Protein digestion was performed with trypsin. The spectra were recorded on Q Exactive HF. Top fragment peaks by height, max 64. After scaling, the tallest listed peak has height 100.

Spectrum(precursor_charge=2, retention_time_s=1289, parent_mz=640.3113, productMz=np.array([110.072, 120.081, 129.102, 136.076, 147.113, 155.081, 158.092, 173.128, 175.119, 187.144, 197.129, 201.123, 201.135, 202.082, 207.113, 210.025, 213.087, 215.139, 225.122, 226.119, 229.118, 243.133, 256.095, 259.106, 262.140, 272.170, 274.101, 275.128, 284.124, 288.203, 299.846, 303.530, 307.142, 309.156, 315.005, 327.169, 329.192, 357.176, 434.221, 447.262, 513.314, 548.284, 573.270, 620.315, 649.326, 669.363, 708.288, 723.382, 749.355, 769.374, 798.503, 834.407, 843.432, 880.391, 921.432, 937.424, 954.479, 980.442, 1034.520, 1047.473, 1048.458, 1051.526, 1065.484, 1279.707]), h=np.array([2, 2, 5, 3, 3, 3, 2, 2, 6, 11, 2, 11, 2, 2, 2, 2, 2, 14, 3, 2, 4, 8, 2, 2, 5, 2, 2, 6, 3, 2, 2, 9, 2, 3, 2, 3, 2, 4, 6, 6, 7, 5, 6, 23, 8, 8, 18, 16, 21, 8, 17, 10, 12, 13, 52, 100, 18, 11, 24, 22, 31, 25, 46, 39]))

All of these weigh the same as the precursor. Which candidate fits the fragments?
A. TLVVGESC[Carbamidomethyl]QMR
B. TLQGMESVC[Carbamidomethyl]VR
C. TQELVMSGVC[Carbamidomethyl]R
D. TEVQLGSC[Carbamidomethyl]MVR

The peptide is TLQGMESVC[Carbamidomethyl]VR (B). Count the b and y ions that match: 4 for A, 8 for B, 2 for C and 1 for D.

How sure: very strong, 99%
Interpreted peaks: 158.092 [y(1)-NH3], 175.119 [y(1)], 187.144 [a(2)], 197.129 [b(2)-H2O], 215.139 [b(2)], 434.221 [y(3)], 620.315 [y(5)], 749.355 [y(6)], 880.391 [y(7)], 937.424 [y(8)], 1047.473 [y(9)-H2O], 1048.458 [y(9)-NH3], 1065.484 [y(9)]